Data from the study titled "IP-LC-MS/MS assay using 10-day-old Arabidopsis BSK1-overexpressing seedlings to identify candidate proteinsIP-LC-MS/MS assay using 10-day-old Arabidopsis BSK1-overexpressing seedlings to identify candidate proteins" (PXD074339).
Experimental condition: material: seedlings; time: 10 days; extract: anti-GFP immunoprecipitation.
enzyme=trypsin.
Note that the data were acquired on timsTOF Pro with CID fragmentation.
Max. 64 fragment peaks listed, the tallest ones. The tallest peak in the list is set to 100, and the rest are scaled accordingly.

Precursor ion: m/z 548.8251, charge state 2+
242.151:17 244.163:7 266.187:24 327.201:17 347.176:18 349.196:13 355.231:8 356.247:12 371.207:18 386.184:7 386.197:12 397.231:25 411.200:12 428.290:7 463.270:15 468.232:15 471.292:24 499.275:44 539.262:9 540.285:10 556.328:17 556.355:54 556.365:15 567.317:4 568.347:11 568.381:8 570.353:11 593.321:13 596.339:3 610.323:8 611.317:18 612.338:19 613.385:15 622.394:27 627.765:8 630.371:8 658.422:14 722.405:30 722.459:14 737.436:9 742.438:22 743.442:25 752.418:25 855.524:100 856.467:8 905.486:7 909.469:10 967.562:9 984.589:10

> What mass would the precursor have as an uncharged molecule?
1095.636 Da = 2 × (m/z − 1.00728).

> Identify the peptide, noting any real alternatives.
LQLWGAALPK
Est. probability: 95%

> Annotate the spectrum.
m/z 242.15: b2
m/z 244.16: y2
m/z 355.23: b3
m/z 386.18: int(WGAA)
m/z 428.29: y4
m/z 556.36: y6
m/z 722.41: b7-H2O
m/z 742.44: y7
m/z 855.52: y8

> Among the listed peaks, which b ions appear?
b2 and b3.

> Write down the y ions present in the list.
y2, y4, y6, y7 and y8.